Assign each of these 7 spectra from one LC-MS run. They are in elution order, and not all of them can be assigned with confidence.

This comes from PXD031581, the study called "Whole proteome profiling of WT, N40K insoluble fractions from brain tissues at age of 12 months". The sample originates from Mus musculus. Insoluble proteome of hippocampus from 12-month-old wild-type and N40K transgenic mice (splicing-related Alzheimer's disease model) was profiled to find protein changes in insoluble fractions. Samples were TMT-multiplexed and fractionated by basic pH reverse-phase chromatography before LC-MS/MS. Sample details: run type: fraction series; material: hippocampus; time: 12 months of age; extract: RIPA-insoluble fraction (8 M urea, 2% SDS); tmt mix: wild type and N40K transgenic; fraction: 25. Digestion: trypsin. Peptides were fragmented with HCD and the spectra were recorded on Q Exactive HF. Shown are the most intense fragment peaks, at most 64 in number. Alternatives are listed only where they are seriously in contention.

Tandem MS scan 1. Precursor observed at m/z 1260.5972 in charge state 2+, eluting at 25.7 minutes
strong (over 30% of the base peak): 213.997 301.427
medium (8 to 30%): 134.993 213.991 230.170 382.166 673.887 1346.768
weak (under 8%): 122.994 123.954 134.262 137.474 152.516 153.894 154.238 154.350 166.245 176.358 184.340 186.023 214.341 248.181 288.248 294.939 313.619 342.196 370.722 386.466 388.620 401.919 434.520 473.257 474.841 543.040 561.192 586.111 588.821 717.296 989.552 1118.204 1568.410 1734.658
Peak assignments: -
Likeliest peptide: no reliable match

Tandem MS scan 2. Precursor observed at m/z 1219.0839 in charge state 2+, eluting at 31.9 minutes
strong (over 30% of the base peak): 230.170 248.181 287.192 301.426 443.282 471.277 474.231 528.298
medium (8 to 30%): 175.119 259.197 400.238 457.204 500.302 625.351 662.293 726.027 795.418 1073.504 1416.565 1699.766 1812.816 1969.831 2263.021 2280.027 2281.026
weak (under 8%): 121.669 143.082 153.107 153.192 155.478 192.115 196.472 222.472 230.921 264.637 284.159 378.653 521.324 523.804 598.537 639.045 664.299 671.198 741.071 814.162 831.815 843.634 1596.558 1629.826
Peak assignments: -
Likeliest peptide: no confident match

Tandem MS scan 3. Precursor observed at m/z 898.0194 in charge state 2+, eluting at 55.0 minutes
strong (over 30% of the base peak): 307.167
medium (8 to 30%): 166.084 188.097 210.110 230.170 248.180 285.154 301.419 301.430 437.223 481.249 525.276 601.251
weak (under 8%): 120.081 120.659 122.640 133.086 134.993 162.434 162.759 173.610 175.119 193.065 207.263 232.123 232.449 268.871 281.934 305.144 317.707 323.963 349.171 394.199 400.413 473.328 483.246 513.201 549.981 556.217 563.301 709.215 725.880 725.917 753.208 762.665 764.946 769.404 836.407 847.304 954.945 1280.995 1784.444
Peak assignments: -
Likeliest peptide: unidentified

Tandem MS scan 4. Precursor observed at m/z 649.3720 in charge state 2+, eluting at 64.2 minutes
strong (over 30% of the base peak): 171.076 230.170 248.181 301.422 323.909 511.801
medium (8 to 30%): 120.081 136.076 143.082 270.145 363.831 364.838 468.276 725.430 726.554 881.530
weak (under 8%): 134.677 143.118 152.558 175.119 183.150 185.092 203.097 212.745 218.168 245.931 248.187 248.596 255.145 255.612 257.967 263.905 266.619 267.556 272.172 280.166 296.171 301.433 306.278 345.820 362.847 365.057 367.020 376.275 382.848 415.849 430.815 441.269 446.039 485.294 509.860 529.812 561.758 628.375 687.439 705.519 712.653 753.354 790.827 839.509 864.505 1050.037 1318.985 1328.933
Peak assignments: -
Likeliest peptide: unidentified

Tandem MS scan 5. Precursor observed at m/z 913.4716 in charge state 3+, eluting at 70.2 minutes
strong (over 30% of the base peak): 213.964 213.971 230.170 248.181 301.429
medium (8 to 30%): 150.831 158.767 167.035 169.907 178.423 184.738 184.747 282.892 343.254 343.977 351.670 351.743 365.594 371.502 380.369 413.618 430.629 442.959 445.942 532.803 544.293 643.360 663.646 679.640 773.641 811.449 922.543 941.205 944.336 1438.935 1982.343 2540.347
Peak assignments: -
Likeliest peptide: no confident match

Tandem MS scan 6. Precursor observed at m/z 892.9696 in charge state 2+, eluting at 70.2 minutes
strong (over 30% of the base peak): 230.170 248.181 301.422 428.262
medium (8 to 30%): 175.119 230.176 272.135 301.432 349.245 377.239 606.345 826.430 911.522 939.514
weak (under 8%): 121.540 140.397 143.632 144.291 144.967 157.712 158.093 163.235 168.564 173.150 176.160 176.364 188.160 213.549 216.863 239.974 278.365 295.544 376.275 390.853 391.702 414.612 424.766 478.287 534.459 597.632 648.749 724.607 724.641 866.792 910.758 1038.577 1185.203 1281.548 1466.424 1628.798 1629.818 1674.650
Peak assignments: y1 at 175.119 | b1 at 377.239 | b2 at 478.287 | b3 at 606.345 | b5 at 826.430 | b6 at 939.514 | b7 at 1038.577 | y1-NH3 at 158.093 | y2-NH3 at 272.135 | a1 at 349.245 | a6 at 911.522 | intact tag at 230.170
Likeliest peptide: (+229.16)-FTQYGLVVQAC(+57.02)NR
Match confidence: 0.90
Error: +0.2 ppm; Backbone bonds with an ion: 7 of 12; Source protein: Cell adhesion molecule DSCAM (Dscam, Q9ERC8)

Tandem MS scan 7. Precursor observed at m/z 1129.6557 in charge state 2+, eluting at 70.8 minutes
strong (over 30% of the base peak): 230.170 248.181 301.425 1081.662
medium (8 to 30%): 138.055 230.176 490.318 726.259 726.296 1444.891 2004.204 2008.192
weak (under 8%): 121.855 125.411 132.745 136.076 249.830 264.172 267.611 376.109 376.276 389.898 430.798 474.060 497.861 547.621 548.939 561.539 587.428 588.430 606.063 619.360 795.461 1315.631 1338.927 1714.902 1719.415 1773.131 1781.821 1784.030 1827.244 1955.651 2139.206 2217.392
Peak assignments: -
Likeliest peptide: unassigned